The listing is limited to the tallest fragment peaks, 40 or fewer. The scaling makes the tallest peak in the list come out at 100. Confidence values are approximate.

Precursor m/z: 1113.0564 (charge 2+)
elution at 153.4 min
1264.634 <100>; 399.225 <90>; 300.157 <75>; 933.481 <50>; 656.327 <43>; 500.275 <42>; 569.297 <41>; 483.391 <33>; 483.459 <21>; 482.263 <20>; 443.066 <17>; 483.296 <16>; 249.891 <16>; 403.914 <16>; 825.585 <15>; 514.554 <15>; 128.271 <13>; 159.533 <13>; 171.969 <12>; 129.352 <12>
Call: [+27.9949]-SALVTSSSSLPSFPSTLSWSR - possible
Measured neutral mass: 2224.098 Da
Assignments: b3+ = 300.157, b4+ = 399.225, b5-H2O+ = 482.263, b5+ = 500.275, b6-H2O+ = 569.297, b7-H2O+ = 656.327, y8+ = 933.481, y11+ = 1264.634

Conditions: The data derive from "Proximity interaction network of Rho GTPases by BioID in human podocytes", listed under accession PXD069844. Source organism: Homo sapiens. Conditions of this sample: material: immortalized podocytes, streptavidin pulldown; treatment: BioID bait Rac1; genotype: nucleotide-free mutant. Digestion was done with trypsin. Spectra were acquired on Orbitrap Fusion.